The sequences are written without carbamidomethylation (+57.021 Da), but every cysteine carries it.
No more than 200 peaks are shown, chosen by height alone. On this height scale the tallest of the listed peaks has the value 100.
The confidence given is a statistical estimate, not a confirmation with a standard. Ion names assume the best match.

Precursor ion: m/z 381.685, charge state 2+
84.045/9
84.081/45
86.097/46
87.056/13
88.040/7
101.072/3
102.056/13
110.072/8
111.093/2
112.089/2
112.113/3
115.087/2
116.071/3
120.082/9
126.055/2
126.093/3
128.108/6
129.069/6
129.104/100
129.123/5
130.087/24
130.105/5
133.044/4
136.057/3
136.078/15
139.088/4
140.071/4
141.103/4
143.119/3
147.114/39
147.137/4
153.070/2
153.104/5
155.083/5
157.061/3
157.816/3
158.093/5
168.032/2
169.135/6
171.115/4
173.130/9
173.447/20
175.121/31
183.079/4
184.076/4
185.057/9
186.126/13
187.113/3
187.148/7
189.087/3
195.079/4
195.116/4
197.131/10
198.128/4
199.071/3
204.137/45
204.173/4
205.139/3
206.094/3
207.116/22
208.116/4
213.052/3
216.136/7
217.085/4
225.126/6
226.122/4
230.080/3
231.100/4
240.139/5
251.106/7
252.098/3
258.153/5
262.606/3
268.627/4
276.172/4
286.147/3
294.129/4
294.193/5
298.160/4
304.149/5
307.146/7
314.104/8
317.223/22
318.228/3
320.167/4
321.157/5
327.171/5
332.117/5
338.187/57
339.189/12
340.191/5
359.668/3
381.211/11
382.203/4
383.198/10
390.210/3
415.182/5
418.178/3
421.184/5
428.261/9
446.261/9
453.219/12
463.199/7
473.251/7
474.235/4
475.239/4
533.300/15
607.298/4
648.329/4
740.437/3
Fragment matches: 147.114 [y1 +K] | 204.137 [y2 +G] | 317.223 [y3 +L] | 533.300 [y5 +SE] | 648.329 [y6 +D] | 230.080 [b2 +ND] | 129.104 [y1-H2O] | 130.087 [y1-NH3] | 186.126 [y2-H2O] | 187.113 [y2-NH3] | 428.261 [y4-H2O] | 213.052 [b2-NH3] | 87.056 [a1] | 84.045 [immonium E-H2O] | 84.081 [immonium K-NH3] | 86.097 [immonium L/I] | 88.040 [immonium D] | 102.056 [immonium E] | 205.139 [y2 isotope] | 318.228 [y3 isotope]
Proposed sequence: NDSELGK [99%]
Share of listed intensity explained: 43% | Cleavages seen: 5 of 6 | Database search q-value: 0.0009 | Observed mass: 761.355 Da | Stretches of unproven order: S3-E4

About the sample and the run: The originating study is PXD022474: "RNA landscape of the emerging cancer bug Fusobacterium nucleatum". Biological source: Fusobacterium nucleatum subsp. nucleatum ATCC 23726. Digestion: trypsin. Peptides were fragmented with HCD and the spectra were recorded on Orbitrap Fusion.